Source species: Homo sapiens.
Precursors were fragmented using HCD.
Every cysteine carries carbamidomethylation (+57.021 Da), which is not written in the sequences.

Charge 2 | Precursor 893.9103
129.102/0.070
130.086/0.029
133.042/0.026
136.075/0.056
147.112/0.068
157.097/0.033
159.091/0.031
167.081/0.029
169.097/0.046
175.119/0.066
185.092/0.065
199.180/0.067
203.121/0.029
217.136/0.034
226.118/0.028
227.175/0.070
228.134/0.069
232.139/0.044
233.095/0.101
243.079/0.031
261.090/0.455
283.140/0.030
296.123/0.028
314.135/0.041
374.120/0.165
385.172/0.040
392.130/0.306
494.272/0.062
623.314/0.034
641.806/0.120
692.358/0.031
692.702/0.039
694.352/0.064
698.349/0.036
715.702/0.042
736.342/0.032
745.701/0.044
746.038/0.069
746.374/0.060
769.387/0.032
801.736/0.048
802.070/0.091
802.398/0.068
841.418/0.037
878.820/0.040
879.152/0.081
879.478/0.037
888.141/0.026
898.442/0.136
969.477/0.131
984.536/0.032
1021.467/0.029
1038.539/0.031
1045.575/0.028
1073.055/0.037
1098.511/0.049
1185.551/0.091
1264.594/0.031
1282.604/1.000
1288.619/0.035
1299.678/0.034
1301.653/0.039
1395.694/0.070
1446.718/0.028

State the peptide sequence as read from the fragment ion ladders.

The uncharged mass of the precursor at m/z 893.9103 (2+) is 1785.806 Da.

We read the y series from the C-terminus, starting from water plus a proton (19.018):
y1 175.119: +156.101 = R
y2 232.139: +57.020 = G
y4 494.272: +262.133 = a gap that may be V + Y (this step gives no order)
y5 623.314: +129.042 = E
y6 694.352: +71.038 = A
y7 841.418: +147.066 = F
y8 898.442: +57.024 = G
y9 969.477: +71.035 = A
y10 1098.511: +129.034 = E
y11 1185.551: +87.040 = S
y12 1282.604: +97.053 = P
y13 1395.694: +113.090 = L/I
From the final y ion to the full peptide (MH+): 391.12 = an unread stretch

b ladder, starting at 1.007 for a proton, read from the N-terminus:
b2 261.090: +260.083 = a gap that may be E + M (this step gives no order)
b3 392.130: +131.040 = M

These singly charged ions give only part of the sequence: [gap 260.083]MLPSEAGFAE[gap 262.133]GR. Any L could be I.

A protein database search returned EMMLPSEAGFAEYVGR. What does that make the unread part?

EM weighs 260.083, for the gap of 260.083.
YV weighs 262.132, for the gap of 262.133.
Whole peptide: calculated 1785.807 Da, measured 1785.806.

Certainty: very high, 99%
Assigned peaks:
1282.604,y12
261.090,b2
392.130,b3
374.120,b3-H2O
898.442,y8
969.477,y9
641.806,y12++
233.095,a2
1185.551,y11
129.102,int VG-CO
1395.694,y13
175.119,y1
185.092,int PS
694.352,y6
494.272,y4
136.075,Y immonium
1098.511,y10
232.139,y2
314.135,int PSE
385.172,int PSEA
841.418,y7
698.349,y13++
623.314,y5
157.097,int VG
243.079,b2-H2O
1264.594,y12-H2O
167.081,int PS-H2O
296.123,int PSE-H2O